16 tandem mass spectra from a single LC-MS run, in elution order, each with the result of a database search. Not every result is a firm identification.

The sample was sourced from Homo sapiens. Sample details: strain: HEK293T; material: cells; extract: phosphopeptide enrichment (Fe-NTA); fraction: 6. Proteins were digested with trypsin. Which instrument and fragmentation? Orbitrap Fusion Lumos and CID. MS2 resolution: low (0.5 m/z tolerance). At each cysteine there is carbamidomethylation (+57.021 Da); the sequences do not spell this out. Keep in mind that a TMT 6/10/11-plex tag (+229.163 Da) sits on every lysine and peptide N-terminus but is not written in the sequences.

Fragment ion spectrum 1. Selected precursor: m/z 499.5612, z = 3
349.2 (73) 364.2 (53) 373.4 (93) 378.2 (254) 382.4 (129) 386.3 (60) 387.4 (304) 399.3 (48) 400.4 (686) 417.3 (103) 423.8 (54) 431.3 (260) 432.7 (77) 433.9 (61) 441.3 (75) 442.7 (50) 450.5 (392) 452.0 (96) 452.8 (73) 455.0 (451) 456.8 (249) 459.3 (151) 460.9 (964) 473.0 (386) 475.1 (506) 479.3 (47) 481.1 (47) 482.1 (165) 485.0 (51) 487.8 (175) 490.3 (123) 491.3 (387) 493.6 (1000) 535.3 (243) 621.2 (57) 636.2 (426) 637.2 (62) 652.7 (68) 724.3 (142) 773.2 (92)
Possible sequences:
1. ST(ph)PEHTWSSR 0.65
2. S(ph)TPEHTWSSR 0.30
Same sequence; the site is what is uncertain.
Peak identities, assuming the first:
| m/z | ion |
|---|---|
| 349.2 | y3 +SSR |
| 535.3 | y4 +W |
| 636.2 | y5 +T |
| 773.2 | y6 +H |
| 387.4 | y6++ |
| 452.0 | y7++ +E |
| 724.3 | b4 |
| 431.3 | b5++ +H |
| 482.1 | b6++ +T |
| 378.2 | y6-H2O++ |
| 382.4 | b5-H3PO4++ |
| 432.7 | b6-H3PO4++ |
| 493.6 | precursor-H2O+++ |
| 637.2 | y5 isotope |

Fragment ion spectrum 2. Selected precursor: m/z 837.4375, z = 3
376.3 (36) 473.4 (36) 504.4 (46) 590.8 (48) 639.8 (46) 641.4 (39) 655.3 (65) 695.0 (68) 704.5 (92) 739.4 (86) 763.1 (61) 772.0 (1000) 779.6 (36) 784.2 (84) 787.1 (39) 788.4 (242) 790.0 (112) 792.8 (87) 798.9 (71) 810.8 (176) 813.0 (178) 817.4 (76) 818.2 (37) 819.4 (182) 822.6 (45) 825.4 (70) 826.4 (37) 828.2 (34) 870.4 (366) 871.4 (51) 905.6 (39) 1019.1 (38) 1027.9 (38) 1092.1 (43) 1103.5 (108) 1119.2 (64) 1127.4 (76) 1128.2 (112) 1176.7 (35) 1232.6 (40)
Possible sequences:
1. QS(ph)LTQTPGREPSTSQVQK 0.60
2. QSLT(ph)QTPGREPSTSQVQK 0.25
3. QSLTQT(ph)PGREPSTSQVQK 0.15
Same sequence; the site is what is uncertain.
Peak identities, assuming the first:
| m/z | ion |
|---|---|
| 376.3 | y1 +K |
| 504.4 | y2 +Q |
| 1103.5 | y8 |
| 1232.6 | y9 +E |
| 695.0 | y10++ +R |
| 772.0 | y12++ +PG |
| 822.6 | y13++ +T |
| 739.4 | b4 |
| 639.8 | b9++ |
| 704.5 | b10++ +E |
| 763.1 | y12-H2O++ |
| 641.4 | b4-H3PO4 |
| 870.4 | b6-H3PO4 |
| 590.8 | b9-H3PO4++ |
| 655.3 | b10-H3PO4++ |
| 905.6 | b15-H3PO4++ |
| 1019.1 | b17-H3PO4++ |
| 871.4 | b6-H3PO4 isotope |

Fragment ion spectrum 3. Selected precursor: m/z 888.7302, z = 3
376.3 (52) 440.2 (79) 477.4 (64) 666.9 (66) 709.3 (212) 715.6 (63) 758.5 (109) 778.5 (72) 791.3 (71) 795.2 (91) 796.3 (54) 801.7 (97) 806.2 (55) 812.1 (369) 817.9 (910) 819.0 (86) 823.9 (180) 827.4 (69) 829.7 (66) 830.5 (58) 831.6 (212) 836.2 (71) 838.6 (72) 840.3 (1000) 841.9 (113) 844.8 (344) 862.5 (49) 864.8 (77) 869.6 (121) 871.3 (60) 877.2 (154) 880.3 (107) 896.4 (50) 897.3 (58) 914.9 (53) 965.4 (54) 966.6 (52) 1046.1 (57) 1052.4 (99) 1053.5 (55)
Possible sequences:
1. HNSNITSS(ph)PLS(ph)GDENNMTK 0.65
2. HNSNITS(ph)SPLS(ph)GDENNMTK 0.10
3. HNSNITS(ph)S(ph)PLSGDENNMTK 0.05
Same sequence; the site is what is uncertain.
Peak identities, assuming the first:
| m/z | ion |
|---|---|
| 376.3 | y1 +K |
| 477.4 | y2 +T |
| 709.3 | y10++ |
| 896.4 | b6 |
| 914.9 | b14++ |
| 778.5 | b5-NH3 |
| 1052.4 | b8-H3PO4 |
| 715.6 | b11-H3PO4++ |
| 801.7 | b13-H3PO4++ |
| 1053.5 | b8-H3PO4 isotope |

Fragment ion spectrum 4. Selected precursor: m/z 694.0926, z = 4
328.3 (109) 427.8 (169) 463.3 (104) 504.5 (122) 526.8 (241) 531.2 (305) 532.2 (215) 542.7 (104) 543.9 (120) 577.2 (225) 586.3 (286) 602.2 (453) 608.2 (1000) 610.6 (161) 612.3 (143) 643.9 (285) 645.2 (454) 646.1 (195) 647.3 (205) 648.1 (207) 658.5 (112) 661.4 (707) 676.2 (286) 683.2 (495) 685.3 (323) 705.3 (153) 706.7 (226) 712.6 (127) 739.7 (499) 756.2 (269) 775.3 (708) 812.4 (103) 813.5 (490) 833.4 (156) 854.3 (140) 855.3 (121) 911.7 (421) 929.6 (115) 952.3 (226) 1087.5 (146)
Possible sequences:
1. MGVS(ph)PGNPVDSHAYPHIQNSK 0.99
Residues the ladder does not order: M1-N7, P8-V9, A13-Y14, P15-I17, S20-K21
Peak identities:
| m/z | ion |
|---|---|
| 463.3 | y2 +SK |
| 577.2 | y3 +N |
| 705.3 | y4 +Q |
| 526.8 | y7++ +PHI |
| 643.9 | y9++ +AY |
| 712.6 | y10++ +H |
| 756.2 | y11++ +S |
| 504.5 | y11+++ |
| 813.5 | y12++ +D |
| 911.7 | y14++ +PV |
| 952.3 | b7 |
| 676.2 | b11++ |
| 586.3 | b4-H3PO4 |
| 812.4 | b14-H3PO4++ |
| 929.6 | b16-H3PO4++ |
| 608.2 | y14+++ or y8++ |

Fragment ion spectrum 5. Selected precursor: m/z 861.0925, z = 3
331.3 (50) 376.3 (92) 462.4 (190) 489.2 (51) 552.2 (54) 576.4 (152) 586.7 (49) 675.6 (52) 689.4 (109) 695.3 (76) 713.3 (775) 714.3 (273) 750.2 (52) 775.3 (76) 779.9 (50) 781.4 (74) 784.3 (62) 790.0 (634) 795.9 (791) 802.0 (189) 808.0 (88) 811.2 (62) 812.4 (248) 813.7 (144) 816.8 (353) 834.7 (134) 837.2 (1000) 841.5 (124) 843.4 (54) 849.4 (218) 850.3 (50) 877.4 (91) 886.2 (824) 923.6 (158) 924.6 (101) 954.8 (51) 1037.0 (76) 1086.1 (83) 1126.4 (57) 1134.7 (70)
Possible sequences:
1. T(ph)PTTTPPETQQS(ph)PHLSLK 0.25
2. TPT(ph)TTPPETQQS(ph)PHLSLK 0.25
3. TPTTT(ph)PPETQQS(ph)PHLSLK 0.25
4. TPTT(ph)TPPETQQS(ph)PHLSLK 0.15
Same sequence; the site is what is uncertain.
Peak identities, assuming the first:
| m/z | ion |
|---|---|
| 376.3 | y1 +K |
| 489.2 | y2 +L |
| 576.4 | y3 +S |
| 689.4 | y4 +L |
| 923.6 | y6 +PH |
| 462.4 | y6++ |
| 886.2 | y13++ |
| 1086.1 | y17++ |
| 1134.7 | b8 |
| 675.6 | y10-H3PO4++ |
| 779.9 | y11-H2O++ |
| 1037.0 | y17-H3PO4++ |
| 713.3 | b5-H3PO4 |
| 954.8 | b15-H3PO4++ |
| 837.2 | y13-H3PO4++ or y12++ |
| 877.4 | y13-NH3++ or y13-H2O++ |
| 714.3 | b5-H3PO4 isotope |
| 924.6 | y6 isotope |

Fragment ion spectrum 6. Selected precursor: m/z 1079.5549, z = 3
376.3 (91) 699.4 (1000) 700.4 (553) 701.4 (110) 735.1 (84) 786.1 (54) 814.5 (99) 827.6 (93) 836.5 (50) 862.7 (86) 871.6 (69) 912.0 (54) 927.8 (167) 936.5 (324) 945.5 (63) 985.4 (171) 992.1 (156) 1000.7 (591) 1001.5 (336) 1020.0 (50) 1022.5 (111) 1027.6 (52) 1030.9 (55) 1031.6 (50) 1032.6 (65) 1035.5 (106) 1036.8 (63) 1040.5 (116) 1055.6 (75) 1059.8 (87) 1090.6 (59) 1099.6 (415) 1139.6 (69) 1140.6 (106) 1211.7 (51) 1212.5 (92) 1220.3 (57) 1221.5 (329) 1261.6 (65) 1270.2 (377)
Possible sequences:
1. KVSGDSS(ph)HTETTAEEVPEDPLLK 0.25
2. KVSGDSSHTET(ph)TAEEVPEDPLLK 0.20
3. KVSGDSSHTETT(ph)AEEVPEDPLLK 0.20
4. KVSGDSSHT(ph)ETTAEEVPEDPLLK 0.15
Same sequence; the site is what is uncertain.
Peak identities, assuming the first:
| m/z | ion |
|---|---|
| 376.3 | y1 +K |
| 699.4 | y4 +PLL |
| 814.5 | y5 +D |
| 1139.6 | y8 +VPE |
| 1020.0 | y16++ |
| 945.5 | b5 |
| 1032.6 | b6 +S |
| 985.4 | b14++ |
| 1212.5 | b18++ |
| 1022.5 | y7-H2O |
| 871.6 | b13-H3PO4++ |
| 1000.7 | b15-H3PO4++ |
| 735.1 | y11++ or b10-H3PO4++ |
| 1040.5 | y7 or b15-H2O++ |
| 700.4 | y4 isotope |

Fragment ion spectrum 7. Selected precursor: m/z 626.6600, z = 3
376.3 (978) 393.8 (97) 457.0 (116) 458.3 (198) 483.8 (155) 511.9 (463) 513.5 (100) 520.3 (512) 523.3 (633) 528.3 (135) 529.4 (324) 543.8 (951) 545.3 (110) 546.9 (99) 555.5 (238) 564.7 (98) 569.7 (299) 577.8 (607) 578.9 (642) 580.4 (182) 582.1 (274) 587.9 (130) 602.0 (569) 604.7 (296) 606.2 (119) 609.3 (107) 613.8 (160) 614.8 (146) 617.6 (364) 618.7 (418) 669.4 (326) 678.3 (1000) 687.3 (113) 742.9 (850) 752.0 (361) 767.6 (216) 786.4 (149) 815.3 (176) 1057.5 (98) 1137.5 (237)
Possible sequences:
1. TENLVDS(ph)SVTFK 0.60
2. TENLVDSS(ph)VTFK 0.25
Same sequence; the site is what is uncertain.
Peak identities, assuming the first:
| m/z | ion |
|---|---|
| 376.3 | y1 +K |
| 523.3 | y2 +F |
| 546.9 | y7++ |
| 687.3 | b4 |
| 786.4 | b5 +V |
| 678.3 | b10++ |
| 752.0 | b11++ +F |
| 1057.5 | b8-H3PO4 |
| 1137.5 | b8-H2O |
| 529.4 | b8-H3PO4++ |
| 618.7 | b9-H2O++ |
| 742.9 | b11-H2O++ |
| 669.4 | b10-H2O++ or b4-H2O |

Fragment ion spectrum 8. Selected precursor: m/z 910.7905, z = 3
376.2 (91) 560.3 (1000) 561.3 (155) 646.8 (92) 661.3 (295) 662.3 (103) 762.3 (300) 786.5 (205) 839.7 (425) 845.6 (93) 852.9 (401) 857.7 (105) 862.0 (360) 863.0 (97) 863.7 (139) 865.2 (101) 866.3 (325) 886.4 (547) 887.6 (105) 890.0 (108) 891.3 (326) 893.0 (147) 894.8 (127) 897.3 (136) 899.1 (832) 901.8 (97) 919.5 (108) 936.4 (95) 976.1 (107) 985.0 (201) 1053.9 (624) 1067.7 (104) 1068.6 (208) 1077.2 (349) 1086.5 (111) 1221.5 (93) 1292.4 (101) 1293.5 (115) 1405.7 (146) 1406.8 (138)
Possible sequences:
1. DSM(ox)NATSTPAALS(ph)PSVLTTPSK 0.80
2. DSM(ox)NATSTPAALSPS(ph)VLTTPSK 0.10
Same sequence; the site is what is uncertain.
Peak identities, assuming the first:
| m/z | ion |
|---|---|
| 376.2 | y1 +K |
| 560.3 | y3 +PS |
| 661.3 | y4 +T |
| 762.3 | y5 +T |
| 839.7 | y14++ |
| 890.0 | y15++ +T |
| 1221.5 | b10 |
| 646.8 | b11++ +A |
| 1405.7 | b12 +L |
| 985.0 | b17++ |
| 1067.7 | y19-H2O++ |
| 786.5 | b14-H3PO4++ |
| 919.5 | b16-H2O++ |
| 936.4 | b17-H3PO4++ |
| 976.1 | b17-H2O++ |
| 561.3 | y3 isotope |
| 662.3 | y4 isotope |
| 1406.8 | b12 isotope |

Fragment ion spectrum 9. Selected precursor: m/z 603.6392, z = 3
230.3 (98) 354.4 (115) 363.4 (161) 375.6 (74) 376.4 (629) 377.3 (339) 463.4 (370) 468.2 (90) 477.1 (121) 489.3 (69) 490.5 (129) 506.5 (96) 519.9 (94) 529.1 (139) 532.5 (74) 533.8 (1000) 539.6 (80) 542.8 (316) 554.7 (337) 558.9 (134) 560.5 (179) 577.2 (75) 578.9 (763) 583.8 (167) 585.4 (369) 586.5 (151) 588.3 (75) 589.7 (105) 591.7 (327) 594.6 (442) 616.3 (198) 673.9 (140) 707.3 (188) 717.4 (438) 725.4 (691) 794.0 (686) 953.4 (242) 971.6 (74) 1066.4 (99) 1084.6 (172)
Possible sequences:
1. TS(ph)LADSSIFDSK 0.40
2. TSLADS(ph)SIFDSK 0.35
3. TSLADSS(ph)IFDSK 0.05
4. T(ph)SLADSSIFDSK 0.05
Same sequence; the site is what is uncertain.
Peak identities, assuming the first:
| m/z | ion |
|---|---|
| 376.4 | y1 +K |
| 463.4 | y2 +S |
| 725.4 | y4 +FD |
| 363.4 | y4++ |
| 971.6 | b7 |
| 1084.6 | b8 +I |
| 542.8 | b8++ |
| 616.3 | b9++ +F |
| 673.9 | b10++ +D |
| 717.4 | b11++ +S |
| 560.5 | y3-H2O |
| 707.3 | y4-H2O |
| 953.4 | b7-H2O |
| 533.8 | b8-H2O++ |

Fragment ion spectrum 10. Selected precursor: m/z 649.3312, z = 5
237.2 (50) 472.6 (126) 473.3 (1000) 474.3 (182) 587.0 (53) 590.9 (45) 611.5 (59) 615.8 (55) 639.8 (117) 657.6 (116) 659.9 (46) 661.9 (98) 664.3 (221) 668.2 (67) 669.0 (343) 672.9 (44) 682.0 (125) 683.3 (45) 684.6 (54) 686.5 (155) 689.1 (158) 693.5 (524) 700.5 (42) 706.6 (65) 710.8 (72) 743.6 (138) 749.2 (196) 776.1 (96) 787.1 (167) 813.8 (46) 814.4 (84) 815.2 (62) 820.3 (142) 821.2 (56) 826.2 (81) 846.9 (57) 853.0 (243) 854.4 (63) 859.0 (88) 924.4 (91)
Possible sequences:
1. GSVPLSSS(ph)PPATHFPDETEITNPVPK 0.20
2. GSVPLSSSPPATHFPDETEIT(ph)NPVPK 0.15
3. GSVPLSSSPPATHFPDET(ph)EITNPVPK 0.05
4. GSVPLSS(ph)SPPATHFPDETEITNPVPK 0.05
Same sequence; the site is what is uncertain.
Peak identities, assuming the first:
| m/z | ion |
|---|---|
| 924.4 | y23+++ |
| 473.3 | y2 or b3 |

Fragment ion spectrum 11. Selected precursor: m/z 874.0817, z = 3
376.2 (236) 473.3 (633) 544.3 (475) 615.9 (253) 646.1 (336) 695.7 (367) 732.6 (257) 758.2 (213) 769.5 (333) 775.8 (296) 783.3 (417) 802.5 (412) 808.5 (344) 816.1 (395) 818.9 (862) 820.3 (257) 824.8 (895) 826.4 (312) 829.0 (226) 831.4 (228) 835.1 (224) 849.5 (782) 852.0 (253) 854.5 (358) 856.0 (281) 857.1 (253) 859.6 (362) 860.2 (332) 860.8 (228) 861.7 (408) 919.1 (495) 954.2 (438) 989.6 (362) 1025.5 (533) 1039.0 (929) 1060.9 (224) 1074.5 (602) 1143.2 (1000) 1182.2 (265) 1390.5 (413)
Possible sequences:
1. APDMSSS(ph)EEFPSFGAQVAPK 0.45
2. APDMS(ph)SSEEFPSFGAQVAPK 0.25
3. APDMSS(ph)SEEFPSFGAQVAPK 0.20
Same sequence; the site is what is uncertain.
Peak identities, assuming the first:
| m/z | ion |
|---|---|
| 376.2 | y1 +K |
| 473.3 | y2 +P |
| 544.3 | y3 +A |
| 615.9 | y10++ |
| 818.9 | y13++ +EEF |
| 1390.5 | b10 |
| 695.7 | b10++ |
| 861.7 | b13++ +PSF |
| 989.6 | b16++ +GAQ |
| 1039.0 | b17++ +V |
| 1074.5 | b18++ +A |
| 1025.5 | b18-H3PO4++ |

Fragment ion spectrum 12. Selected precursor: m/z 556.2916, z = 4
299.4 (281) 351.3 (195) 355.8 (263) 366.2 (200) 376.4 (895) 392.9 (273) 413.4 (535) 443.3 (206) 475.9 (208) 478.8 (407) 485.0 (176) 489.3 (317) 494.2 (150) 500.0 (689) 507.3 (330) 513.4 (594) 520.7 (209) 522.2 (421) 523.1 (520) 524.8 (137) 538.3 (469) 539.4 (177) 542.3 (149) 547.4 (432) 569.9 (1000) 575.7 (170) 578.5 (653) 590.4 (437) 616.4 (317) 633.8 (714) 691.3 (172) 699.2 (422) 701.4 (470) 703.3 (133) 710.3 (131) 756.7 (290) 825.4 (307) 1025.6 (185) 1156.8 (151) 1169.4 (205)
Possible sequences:
1. AAAGPLDMSLPST(ph)PDIK 0.75
2. AAAGPLDMSLPS(ph)TPDIK 0.25
Same sequence; the site is what is uncertain.
Peak identities, assuming the first:
| m/z | ion |
|---|---|
| 376.4 | y1 +K |
| 489.3 | y2 +I |
| 701.4 | y4 +PD |
| 351.3 | y4++ |
| 590.4 | y8++ |
| 633.8 | y9++ +S |
| 699.2 | y10++ +M |
| 756.7 | y11++ +D |
| 443.3 | b3 +AAA |
| 299.4 | b5++ +GP |
| 710.3 | b6 +L |
| 355.8 | b6++ |
| 825.4 | b7 +D |
| 478.8 | b8++ +M |
| 522.2 | b9++ +S |
| 392.9 | y5-H3PO4++ |
| 485.0 | y7-H3PO4++ |
| 1025.6 | b9-H2O |
| 513.4 | b9-H2O++ |
| 569.9 | b10-H2O++ |

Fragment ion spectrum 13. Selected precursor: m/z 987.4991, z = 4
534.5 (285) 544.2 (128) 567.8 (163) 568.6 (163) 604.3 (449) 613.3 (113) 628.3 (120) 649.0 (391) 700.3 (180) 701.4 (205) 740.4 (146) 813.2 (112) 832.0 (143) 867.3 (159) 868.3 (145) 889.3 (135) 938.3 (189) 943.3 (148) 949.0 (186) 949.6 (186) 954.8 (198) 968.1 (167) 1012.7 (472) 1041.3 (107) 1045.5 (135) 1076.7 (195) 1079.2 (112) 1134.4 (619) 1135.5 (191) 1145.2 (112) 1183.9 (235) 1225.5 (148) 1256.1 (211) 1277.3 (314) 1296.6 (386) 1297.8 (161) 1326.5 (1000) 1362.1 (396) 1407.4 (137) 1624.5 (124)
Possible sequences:
1. AGDAPVGAQASAAPTSVDGAPTSLGS(ph)PGLPAVSEQFK 0.50
2. AGDAPVGAQASAAPTS(ph)VDGAPTSLGSPGLPAVSEQFK 0.20
3. AGDAPVGAQASAAPTSVDGAPTS(ph)LGSPGLPAVSEQFK 0.10
4. AGDAPVGAQASAAPT(ph)SVDGAPTSLGSPGLPAVSEQFK 0.05
Same sequence; the site is what is uncertain.
Peak identities, assuming the first:
| m/z | ion |
|---|---|
| 867.3 | y5 |
| 1134.4 | y8 +PAV |
| 567.8 | y8++ |
| 701.4 | y11++ +PGL |
| 813.2 | y13++ +GS(ph) |
| 1012.7 | y17++ |
| 1076.7 | y19++ +GA |
| 1183.9 | y21++ +VD |
| 1326.5 | y24++ +PTS |
| 1362.1 | y25++ +A |
| 544.2 | b4 |
| 740.4 | b6 +PV |
| 1225.5 | b12 |
| 1296.6 | b13 +A |
| 649.0 | b13++ |
| 1407.4 | b29++ |
| 889.3 | b18-H2O++ |
| 613.3 | a5 or b12++ |
| 1277.3 | y23++ or y24-H3PO4++ |
| 1135.5 | y8 isotope |

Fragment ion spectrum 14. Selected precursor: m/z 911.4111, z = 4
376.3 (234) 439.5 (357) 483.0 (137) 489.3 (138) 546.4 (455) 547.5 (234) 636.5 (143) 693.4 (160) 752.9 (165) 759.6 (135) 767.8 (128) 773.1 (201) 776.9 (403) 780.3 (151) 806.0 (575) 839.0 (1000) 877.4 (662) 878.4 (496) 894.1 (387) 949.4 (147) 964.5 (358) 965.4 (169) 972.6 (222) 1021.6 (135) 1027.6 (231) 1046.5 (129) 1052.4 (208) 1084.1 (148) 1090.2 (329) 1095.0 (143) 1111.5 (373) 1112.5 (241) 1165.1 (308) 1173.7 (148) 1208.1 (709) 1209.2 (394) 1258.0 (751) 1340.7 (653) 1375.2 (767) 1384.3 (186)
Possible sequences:
1. S(ph)EDDSAKFDS(ph)NEEDSASVFSPSFGLK 0.20
2. SEDDS(ph)AKFDS(ph)NEEDSASVFSPSFGLK 0.15
3. S(ph)EDDSAKFDSNEEDSAS(ph)VFSPSFGLK 0.10
4. S(ph)EDDSAKFDSNEEDS(ph)ASVFSPSFGLK 0.10
Same sequence; the site is what is uncertain.
Peak identities, assuming the first:
| m/z | ion |
|---|---|
| 376.3 | y1 +K |
| 489.3 | y2 +L |
| 546.4 | y3 +G |
| 693.4 | y4 +F |
| 780.3 | y5 +S |
| 877.4 | y6 +P |
| 964.5 | y7 +S |
| 483.0 | y7++ |
| 1111.5 | y8 +F |
| 636.5 | b7++ |
| 767.8 | b9++ +FD |
| 1173.7 | b16++ |
| 1046.5 | y17-H2O++ |
| 965.4 | y7 isotope |
| 1112.5 | y8 isotope |

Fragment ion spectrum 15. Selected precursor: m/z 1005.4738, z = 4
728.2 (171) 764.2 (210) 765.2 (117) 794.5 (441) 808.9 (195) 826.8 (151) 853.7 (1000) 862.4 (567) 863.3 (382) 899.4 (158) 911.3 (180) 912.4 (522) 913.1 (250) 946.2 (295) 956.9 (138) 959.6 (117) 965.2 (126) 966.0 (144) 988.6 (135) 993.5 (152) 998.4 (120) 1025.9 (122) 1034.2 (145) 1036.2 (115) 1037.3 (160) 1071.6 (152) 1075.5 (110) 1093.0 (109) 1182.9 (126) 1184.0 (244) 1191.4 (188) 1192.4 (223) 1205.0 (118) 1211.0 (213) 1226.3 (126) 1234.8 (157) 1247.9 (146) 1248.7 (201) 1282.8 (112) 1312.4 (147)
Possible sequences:
1. STST(ph)PNVHMVSTTAPMDSNLIQLTGQSFSTDAAGSR 0.30
2. STSTPNVHMVS(ph)TTAPMDSNLIQLTGQSFSTDAAGSR 0.15
3. STS(ph)TPNVHMVSTTAPMDSNLIQLTGQSFSTDAAGSR 0.10
4. STSTPNVHMVST(ph)TAPMDSNLIQLTGQSFSTDAAGSR 0.05
Same sequence; the site is what is uncertain.
Peak identities, assuming the first:
| m/z | ion |
|---|---|
| 764.2 | y8 |
| 911.3 | y9 +F |
| 998.4 | y10 +S |
| 1184.0 | y23++ |
| 1234.8 | y24++ +T |
| 826.8 | b13++ |
| 862.4 | b14++ +A |

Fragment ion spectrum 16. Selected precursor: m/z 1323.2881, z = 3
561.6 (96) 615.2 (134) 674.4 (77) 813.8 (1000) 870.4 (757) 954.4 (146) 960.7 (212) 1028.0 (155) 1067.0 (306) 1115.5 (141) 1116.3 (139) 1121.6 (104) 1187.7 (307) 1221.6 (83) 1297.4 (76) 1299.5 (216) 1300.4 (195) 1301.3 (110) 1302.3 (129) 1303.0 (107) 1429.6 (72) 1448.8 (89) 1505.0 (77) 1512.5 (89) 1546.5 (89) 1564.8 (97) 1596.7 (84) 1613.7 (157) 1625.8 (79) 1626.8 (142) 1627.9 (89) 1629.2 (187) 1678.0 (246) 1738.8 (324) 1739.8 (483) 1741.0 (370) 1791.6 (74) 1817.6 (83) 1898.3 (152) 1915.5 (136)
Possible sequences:
1. LKYEEPEYDIPAFGFDS(ph)EPELSEEPVEDR 0.90
Residues the ladder does not order: L1-E5, P6-E7, Y8-D9, G14-E18, P19-L21, S22-E24, P25-R29
Peak identities:
| m/z | ion |
|---|---|
| 615.2 | y5 |
| 1299.5 | y11 |
| 1067.0 | y18++ |
| 1115.5 | y19++ +P |
| 1121.6 | b5 |
| 561.6 | b5++ |
| 674.4 | b7++ +PE |
| 1625.8 | b9 +YD |
| 813.8 | b9++ |
| 1738.8 | b10 +I |
| 870.4 | b10++ |
| 954.4 | b12++ +PA |
| 1028.0 | b13++ +F |
| 1505.0 | b21++ |
| 1221.6 | b17-H3PO4++ |
| 1300.4 | y11 isotope |